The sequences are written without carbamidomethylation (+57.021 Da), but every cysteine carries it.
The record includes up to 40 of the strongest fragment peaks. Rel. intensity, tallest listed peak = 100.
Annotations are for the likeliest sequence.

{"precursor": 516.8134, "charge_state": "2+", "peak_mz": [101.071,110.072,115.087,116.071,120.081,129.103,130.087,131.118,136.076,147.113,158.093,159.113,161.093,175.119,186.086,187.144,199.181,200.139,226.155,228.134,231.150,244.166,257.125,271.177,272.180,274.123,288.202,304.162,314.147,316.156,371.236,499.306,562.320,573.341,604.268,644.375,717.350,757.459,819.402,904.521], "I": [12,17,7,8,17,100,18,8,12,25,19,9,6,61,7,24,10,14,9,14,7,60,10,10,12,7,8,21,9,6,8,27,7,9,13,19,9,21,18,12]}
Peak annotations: {"147.113": "y1", "573.341": "y5", "644.375": "y6", "757.459": "y7", "904.521": "y8", "129.103": "y1-H2O", "130.087": "y1-NH3", "499.306": "b5-H2O", "257.125": "internal AGQ", "314.147": "internal GQQ", "101.071": "imm Q", "120.081": "imm F"}
Ranking: {"KFLAGQQLK": 0.99}
PTMs: none | Molecular formula: C48H81N13O12 | Calculated mass: 1031.6128 Da | Share of listed intensity explained: 40% | Cleavages seen: 5 of 8 | Protein: D-isomer specific 2-hydroxyacid dehydrogenase (NCU09783, Q7S5T8) | Species: Neurospora crassa | Precursor neutral mass: 1031.612 Da

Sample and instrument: The specimen is from Neurospora crassa. The sample: strain: FGSC 2489; genotype: wild type; medium: Vogel's salts, pre-grown on 2% sucrose; treatment: D-galacturonic acid + L-rhamnose; dose: 1 mM each; time: 2 minute. Protease used: trypsin. The instrument used was Q Exactive.